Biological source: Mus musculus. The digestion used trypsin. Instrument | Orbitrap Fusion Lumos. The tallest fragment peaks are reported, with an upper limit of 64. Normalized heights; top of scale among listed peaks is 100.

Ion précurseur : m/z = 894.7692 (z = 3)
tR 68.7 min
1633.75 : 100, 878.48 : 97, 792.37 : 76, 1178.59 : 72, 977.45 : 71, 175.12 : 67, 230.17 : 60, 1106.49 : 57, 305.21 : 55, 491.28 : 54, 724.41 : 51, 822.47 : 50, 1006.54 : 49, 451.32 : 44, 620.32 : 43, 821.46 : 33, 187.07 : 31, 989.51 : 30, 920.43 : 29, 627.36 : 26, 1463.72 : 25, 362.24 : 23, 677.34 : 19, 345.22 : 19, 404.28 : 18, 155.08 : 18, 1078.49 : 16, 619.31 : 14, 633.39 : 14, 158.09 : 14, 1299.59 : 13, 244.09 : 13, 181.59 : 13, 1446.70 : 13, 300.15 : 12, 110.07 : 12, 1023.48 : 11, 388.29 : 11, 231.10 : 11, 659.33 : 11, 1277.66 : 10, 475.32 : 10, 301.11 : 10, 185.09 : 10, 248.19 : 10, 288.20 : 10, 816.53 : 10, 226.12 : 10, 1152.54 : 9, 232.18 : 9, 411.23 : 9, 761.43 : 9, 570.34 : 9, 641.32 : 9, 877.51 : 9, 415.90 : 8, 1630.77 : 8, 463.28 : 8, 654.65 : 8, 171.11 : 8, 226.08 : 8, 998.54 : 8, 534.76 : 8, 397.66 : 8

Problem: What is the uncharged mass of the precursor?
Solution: 2681.286 Da, found by subtracting 1.00728 from the m/z and multiplying the difference by 3.

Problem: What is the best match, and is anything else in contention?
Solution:
  (tmtpro)-GEEGDQGELGEVGDQGPPGPQGLR, confident, 99%

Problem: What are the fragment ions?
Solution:
155.08  GP internal
158.09  y1-NH3
171.11  LG internal
175.12  y1
187.07  EG internal
226.12  PQ internal
244.09  DQ internal
288.20  y2
300.15  GEL internal
301.11  GDQ internal
305.21  tag ion
345.22  y3
362.24  b1
411.23  y8^2
463.28  a2
491.28  b2
570.34  y5
620.32  b3
627.36  y6
659.33  b4-H2O
677.34  b4
724.41  y7
792.37  b5
821.46  y8
878.48  y9
920.43  b6
977.45  b7
989.51  y10-NH3
1006.54  y10
1023.48  y21-NH3^2
1078.49  a8
1106.49  b8
1178.59  y12
1277.66  y13
1446.70  y15-NH3
1463.72  y15

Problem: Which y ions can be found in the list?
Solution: y1, y2, y3, y5, y6, y7, y8, y9, y10, y12, y13 and y15.